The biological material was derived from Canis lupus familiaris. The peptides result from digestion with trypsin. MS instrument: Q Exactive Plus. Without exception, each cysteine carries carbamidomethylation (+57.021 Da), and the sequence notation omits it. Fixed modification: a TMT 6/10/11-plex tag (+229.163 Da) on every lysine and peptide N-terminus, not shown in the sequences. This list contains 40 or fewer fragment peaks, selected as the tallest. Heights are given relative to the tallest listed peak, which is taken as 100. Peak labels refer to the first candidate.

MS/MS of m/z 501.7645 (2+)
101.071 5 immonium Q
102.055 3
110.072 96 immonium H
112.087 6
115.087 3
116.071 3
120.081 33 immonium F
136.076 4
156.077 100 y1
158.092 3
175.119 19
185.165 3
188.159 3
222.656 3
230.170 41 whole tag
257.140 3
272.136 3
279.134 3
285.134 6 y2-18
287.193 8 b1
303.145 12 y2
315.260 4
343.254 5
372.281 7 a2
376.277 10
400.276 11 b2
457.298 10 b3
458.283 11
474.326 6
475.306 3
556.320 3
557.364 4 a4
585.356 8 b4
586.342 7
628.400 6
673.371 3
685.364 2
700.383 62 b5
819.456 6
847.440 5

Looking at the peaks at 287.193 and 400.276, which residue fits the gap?
The gap is 113.083, which matches leucine or isoleucine (L/I), residue mass 113.084.

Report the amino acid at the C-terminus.
Histidine (H).

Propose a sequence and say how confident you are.
GLGQDFH
Reliability: 99%
Other contenders: none close

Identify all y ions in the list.
y1 and y2.